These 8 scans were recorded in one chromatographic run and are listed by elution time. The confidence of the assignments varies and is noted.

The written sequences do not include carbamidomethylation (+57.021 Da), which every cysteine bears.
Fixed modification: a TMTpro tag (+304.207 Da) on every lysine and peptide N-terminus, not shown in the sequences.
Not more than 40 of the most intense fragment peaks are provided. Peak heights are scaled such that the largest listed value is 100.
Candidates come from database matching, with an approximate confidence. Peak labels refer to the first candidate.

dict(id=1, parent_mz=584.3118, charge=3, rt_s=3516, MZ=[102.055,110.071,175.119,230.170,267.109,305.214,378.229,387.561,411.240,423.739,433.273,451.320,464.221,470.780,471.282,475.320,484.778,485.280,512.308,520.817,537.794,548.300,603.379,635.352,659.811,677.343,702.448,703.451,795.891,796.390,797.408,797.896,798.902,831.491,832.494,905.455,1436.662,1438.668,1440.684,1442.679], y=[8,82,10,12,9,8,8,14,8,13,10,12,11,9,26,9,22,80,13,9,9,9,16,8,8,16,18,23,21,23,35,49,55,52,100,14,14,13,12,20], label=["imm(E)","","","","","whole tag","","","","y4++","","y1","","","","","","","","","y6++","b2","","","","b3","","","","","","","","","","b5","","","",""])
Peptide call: NEEIDEMIK + a sodium ion in place of a proton (+21.982 Da) (site open)
Chance of being right: 35%

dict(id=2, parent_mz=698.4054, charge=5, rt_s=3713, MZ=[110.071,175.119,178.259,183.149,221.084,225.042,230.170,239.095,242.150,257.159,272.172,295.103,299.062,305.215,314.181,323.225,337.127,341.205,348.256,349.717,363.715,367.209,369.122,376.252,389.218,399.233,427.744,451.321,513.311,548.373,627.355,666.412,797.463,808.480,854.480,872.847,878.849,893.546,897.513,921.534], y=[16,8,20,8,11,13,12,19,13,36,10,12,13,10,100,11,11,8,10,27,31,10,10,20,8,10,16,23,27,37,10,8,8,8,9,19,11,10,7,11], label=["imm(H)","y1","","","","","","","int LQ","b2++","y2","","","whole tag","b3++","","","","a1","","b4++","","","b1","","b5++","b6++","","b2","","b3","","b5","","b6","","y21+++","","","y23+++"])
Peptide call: AHNVAGP(ox)GGPIVTKEPVTVQEILQRPR
Chance of being right: 35%

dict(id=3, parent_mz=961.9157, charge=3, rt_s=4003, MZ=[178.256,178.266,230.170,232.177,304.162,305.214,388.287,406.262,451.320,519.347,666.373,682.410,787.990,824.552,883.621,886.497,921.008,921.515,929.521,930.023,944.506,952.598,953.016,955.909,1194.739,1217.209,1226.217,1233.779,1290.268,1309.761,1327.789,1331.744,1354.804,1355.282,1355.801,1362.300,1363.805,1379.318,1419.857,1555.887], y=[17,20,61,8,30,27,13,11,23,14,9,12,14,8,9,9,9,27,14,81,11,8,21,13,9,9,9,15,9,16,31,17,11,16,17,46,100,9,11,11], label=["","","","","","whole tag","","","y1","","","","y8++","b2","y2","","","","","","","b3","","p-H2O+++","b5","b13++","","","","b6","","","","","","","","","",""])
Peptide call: SKQLEDELVSLQKK, carrying a sodium ion in place of a proton (+21.982 Da) at an undetermined site
Chance of being right: 40%

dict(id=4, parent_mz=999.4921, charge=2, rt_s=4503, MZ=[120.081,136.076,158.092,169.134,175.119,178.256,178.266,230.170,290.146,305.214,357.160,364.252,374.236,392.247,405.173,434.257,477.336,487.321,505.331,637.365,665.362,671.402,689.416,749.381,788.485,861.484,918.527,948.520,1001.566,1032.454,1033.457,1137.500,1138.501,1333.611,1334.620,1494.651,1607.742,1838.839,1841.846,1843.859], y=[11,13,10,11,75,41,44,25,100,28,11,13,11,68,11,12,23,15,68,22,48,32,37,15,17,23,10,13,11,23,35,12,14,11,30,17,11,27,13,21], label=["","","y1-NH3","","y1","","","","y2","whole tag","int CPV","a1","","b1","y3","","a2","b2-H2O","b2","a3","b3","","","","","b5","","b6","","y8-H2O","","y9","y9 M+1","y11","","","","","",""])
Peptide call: SLCPVSW(ox)VSAWDDR
Chance of being right: 35%
Close rivals: SLCPVSWVSAW(ox)DDR - 35%
Same sequence; the site is what is uncertain.

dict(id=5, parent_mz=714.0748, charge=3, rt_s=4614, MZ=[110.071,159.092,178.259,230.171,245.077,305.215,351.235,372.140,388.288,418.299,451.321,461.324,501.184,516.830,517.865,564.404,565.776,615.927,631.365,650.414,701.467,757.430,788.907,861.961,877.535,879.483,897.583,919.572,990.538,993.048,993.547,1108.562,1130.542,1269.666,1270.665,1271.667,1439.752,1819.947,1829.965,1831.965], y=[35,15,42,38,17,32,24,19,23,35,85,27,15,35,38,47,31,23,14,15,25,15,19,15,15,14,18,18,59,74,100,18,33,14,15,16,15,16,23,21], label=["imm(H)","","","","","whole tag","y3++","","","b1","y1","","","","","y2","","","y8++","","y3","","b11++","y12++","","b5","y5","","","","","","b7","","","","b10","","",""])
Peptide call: LFQADNDLPVHLK with a sodium ion in place of a proton (+21.982 Da) (unlocalised)
Chance of being right: 90%
Organism: Mus musculus

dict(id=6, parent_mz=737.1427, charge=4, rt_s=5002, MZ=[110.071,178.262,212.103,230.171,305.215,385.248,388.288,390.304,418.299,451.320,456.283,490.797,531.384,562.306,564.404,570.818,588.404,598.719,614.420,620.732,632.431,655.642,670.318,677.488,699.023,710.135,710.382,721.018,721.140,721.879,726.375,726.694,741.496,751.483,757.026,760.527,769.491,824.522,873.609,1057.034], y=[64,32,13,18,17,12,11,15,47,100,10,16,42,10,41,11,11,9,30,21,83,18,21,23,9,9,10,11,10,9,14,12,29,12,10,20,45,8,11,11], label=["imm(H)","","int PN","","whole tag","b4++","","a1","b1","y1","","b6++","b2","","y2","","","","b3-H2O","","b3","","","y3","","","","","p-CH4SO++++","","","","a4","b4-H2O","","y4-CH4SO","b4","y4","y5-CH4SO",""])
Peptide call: IITHPNFNGNTLDNDIM(ox)LIK with a potassium ion in place of a proton (+37.956 Da) (unlocalised)
Chance of being right: 40%

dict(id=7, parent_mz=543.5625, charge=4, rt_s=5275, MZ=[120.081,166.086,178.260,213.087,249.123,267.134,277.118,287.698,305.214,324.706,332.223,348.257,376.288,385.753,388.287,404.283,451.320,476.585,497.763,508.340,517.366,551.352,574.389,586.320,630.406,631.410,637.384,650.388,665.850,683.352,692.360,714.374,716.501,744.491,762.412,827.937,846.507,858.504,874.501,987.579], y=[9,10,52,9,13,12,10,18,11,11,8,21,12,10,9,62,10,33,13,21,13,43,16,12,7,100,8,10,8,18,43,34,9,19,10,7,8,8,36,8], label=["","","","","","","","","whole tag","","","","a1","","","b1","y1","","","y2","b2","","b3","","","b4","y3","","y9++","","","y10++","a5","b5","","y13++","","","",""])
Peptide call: VLGGLPDVVTIQEGK + a calcium ion in place of two protons (+37.947 Da) (site open)
Chance of being right: 90%
Organism: Mus musculus

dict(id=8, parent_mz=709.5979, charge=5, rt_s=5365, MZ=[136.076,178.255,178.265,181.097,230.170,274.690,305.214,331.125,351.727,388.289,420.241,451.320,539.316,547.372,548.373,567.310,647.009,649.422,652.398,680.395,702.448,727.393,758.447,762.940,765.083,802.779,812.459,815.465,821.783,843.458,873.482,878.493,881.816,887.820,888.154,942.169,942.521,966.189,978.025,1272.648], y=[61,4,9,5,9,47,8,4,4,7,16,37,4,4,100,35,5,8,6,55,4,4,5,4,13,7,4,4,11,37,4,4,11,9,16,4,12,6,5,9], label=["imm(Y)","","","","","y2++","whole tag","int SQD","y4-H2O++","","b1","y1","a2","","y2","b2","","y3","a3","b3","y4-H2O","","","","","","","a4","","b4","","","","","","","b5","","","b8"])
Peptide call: DFIYVSQDPKDQLLLGPTYATPK with a sodium ion in place of a proton (+21.982 Da) (unlocalised)
Chance of being right: 40%

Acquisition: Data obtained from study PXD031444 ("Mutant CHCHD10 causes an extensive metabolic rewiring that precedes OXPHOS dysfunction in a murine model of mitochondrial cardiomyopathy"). Sample species: Mus musculus. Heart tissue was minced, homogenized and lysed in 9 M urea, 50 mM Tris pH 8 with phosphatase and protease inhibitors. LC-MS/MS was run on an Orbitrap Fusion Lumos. Sample conditions: material: heart. Digested with trypsin. The measurements used Orbitrap Fusion Lumos as the mass spectrometer and HCD for fragmentation.